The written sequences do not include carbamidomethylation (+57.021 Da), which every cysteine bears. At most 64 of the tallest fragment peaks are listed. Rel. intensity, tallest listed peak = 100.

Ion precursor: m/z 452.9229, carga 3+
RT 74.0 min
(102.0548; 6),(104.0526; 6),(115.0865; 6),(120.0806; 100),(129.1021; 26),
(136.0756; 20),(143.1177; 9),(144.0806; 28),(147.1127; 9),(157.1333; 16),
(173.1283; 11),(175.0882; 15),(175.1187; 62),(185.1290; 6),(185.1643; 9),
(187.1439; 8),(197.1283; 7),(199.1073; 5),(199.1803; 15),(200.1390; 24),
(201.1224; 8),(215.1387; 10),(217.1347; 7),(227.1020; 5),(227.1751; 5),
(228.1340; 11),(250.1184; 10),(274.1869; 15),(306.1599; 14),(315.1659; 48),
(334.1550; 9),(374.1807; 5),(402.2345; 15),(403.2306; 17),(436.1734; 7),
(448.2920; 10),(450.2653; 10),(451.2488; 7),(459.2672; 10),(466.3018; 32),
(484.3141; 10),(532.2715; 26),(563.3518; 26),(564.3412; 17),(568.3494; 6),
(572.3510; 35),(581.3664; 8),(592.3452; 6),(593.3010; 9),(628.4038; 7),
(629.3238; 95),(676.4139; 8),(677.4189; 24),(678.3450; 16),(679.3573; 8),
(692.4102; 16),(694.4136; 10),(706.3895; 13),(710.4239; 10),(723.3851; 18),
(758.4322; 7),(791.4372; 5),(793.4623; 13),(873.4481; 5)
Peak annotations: 175.12 -> y(1) +R, 274.19 -> y(2) +V, 403.23 -> y(3) +E, 532.27 -> y(4) +E, 629.32 -> y(5) +P, 315.17 -> y(5)²⁺, 873.45 -> y(7) +PF, 484.31 -> b(4), 581.37 -> b(5) +P, 306.16 -> y(5)-H2O²⁺, 466.30 -> b(4)-H2O, 563.35 -> b(5)-H2O, 564.34 -> b(5)-NH3, 710.42 -> b(6)-H2O, 102.05 -> a(1), 215.14 -> a(2), 199.11 -> internal PE-CO, 227.10 -> internal PE, 120.08 -> imm. F
Assignment: ELKLPFPEEVR
Estimated probability: 99%
Modified residues: none | Formula: C63H101N15O18 | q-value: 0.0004 | Residues the ladder does not order: E1-L4

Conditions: Protein digestion was performed with trypsin. These are HCD spectra acquired on Orbitrap Exploris 480.